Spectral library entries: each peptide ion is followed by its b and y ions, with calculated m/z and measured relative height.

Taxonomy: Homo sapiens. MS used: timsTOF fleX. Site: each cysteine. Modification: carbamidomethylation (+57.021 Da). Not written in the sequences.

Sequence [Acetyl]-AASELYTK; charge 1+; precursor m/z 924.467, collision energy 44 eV
[
778.3618 [51] <b7>
740.3825 [20] <y6>
677.3141 [93] <b6>
524.3079 [100] <y4>
514.2507 [66] <b5>
411.2238 [61] <y3>
401.1667 [68] <b4>
]

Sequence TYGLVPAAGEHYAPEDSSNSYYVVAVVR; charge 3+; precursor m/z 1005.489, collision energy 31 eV
[
1286.0874 [47] <b24++>
842.9125 [84] <y15++>
773.4192 [100] <b8>
534.2922 [86] <b5>
444.2929 [24] <y4>
435.2238 [76] <b4>
322.1397 [98] <b3>
]

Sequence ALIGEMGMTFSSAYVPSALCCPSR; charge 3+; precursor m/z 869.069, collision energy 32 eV
[
1558.7280 [23] <b15>
1459.6595 [22] <b14>
1309.6028 [3] <y11>
1296.5963 [24] <b13>
1146.5394 [17] <y10>
1061.4648 [19] <y19++>
1051.4951 [16] <b10>
1047.4711 [53] <y9>
950.4183 [15] <y8>
904.4267 [18] <b9>
863.3862 [26] <y7>
851.3898 [24] <y15++>
803.3790 [28] <b8>
792.3491 [16] <y6>
734.3396 [13] <y13++>
679.2650 [18] <y5>
672.3385 [12] <b7>
655.3050 [15] <y11++>
615.3171 [31] <b6>
573.7734 [26] <y10++>
524.2391 [100] <y9++>
519.2344 [24] <y4>
484.2766 [33] <b5>
359.2037 [27] <y3>
]

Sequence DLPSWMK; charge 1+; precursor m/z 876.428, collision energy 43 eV
[
761.4014 [78] <y6>
730.3229 [78] <b6>
648.3174 [90] <y5>
599.2824 [69] <b5>
464.2326 [100] <y3>
278.1533 [43] <y2>
]

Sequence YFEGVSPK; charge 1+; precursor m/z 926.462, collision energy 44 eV
[
780.3563 [7] <b7>
683.3035 [24] <b6>
616.3301 [41] <y6>
497.2031 [8] <b4>
487.2875 [51] <y5>
331.1976 [100] <y3>
]

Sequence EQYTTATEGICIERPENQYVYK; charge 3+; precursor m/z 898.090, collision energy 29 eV
[
1218.0811 [27] <y20++>
1136.5493 [47] <y19++>
1094.5000 [21] <b10>
1086.0255 [28] <y18++>
1035.5017 [29] <y17++>
999.9831 [100] <y16++>
981.4160 [25] <b9>
949.4593 [21] <y15++>
924.3945 [41] <b8>
884.9380 [39] <y14++>
856.4272 [48] <y13++>
799.8852 [35] <y12++>
795.3519 [29] <b7>
694.3043 [30] <b6>
663.3279 [27] <y10++>
623.2672 [31] <b5>
598.8066 [40] <y9++>
421.1718 [17] <b3>
258.1085 [43] <b2>
]